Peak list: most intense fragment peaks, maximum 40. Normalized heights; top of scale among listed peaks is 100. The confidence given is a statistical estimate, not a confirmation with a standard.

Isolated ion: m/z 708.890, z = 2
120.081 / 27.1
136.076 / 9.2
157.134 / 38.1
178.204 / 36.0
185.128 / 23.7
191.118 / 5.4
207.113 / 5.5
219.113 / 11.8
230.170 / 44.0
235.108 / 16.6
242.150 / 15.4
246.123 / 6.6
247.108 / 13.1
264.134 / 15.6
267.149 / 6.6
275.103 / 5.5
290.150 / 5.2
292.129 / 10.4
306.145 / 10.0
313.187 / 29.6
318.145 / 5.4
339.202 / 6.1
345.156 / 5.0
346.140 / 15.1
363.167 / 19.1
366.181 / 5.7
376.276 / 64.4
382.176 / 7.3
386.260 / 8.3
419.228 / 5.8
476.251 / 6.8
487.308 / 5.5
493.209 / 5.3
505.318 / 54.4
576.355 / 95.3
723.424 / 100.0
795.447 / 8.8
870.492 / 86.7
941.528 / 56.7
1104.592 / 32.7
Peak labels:
m/z 120.08: imm(F)
m/z 136.08: imm(Y)
m/z 157.13: a2
m/z 185.13: b2
m/z 191.12: AF-CO internal
m/z 207.11: YA-CO internal
m/z 219.11: AF internal
m/z 230.17: whole tag
m/z 235.11: YA internal
m/z 242.15: LQ internal
m/z 264.13: QY-CO internal
m/z 292.13: QY internal
m/z 313.19: b3
m/z 363.17: QYA internal
m/z 366.18: AFF internal
m/z 376.28: y1
m/z 382.18: YAF internal
m/z 476.25: b4
m/z 487.31: y2-H2O
m/z 505.32: y2
m/z 576.36: y3
m/z 723.42: y4
m/z 870.49: y5
m/z 941.53: y6
m/z 1104.59: y7
Candidate peptides:
1. ALQYAFFAEK(+229.16) (0.99)
Modified residues: a TMT 6/10/11-plex tag on K10
Chemical formula: C66[13C]4H102N13[15N]O17
Calculated monoisotopic mass: 1415.7652 Da
Bond coverage: 8 of 9
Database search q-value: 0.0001
Neutral mass: 1415.765 Da
Order taken from the database: A1-L2

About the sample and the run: Species: Mus musculus. Conditions of this sample: run type: fraction series; material: liver; genotype: Hlcs floxed; time: 24 h fasted; tmt mix: eGFP-injected control and iCre-injected Hlcs liver knockout; fraction: 5. Digestion: trypsin. Spectra were recorded on Orbitrap Fusion Lumos using HCD fragmentation.